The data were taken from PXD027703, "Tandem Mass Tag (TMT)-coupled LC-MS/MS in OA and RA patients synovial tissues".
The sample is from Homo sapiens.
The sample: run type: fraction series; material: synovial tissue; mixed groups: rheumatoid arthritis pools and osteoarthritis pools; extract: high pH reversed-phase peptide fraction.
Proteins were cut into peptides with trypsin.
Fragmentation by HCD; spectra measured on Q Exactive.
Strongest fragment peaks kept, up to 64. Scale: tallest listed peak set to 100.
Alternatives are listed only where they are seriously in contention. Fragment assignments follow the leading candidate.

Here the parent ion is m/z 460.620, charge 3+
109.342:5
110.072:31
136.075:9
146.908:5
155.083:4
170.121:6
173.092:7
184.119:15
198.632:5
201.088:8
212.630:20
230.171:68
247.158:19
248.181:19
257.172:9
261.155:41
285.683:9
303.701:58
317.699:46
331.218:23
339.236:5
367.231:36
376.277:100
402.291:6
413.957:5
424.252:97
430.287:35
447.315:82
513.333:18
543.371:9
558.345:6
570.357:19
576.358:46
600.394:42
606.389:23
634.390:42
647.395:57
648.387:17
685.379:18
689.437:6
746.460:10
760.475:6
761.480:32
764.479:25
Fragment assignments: y1 = 376.277, y2 = 447.315, y3 = 576.358, y4 = 647.395, y5 = 746.460, b1 = 367.231, b1++ = 184.119, b2 = 424.252, b2++ = 212.630, b3++ = 261.155, b4 = 634.390, b4++ = 317.699, y2-NH3 = 430.287, y3-H2O = 558.345, a1 = 339.236, int. GP = 155.083, int. AE-CO = 173.092, int. AE = 201.088, immonium H = 110.072, tag ion = 230.171
Proposed sequence: [+229.1629]-HGPLVAEAK[+229.1629]
Estimated probability: 99%
PTMs: a TMT 6/10/11-plex tag on the N-terminus and a TMT 6/10/11-plex tag on K9; Chemical formula: C57[13C]8H108N14[15N]2O16; Cleavages seen: 8 of 8; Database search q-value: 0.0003; Taxon: Homo sapiens; Order not fixed by the main ion series: none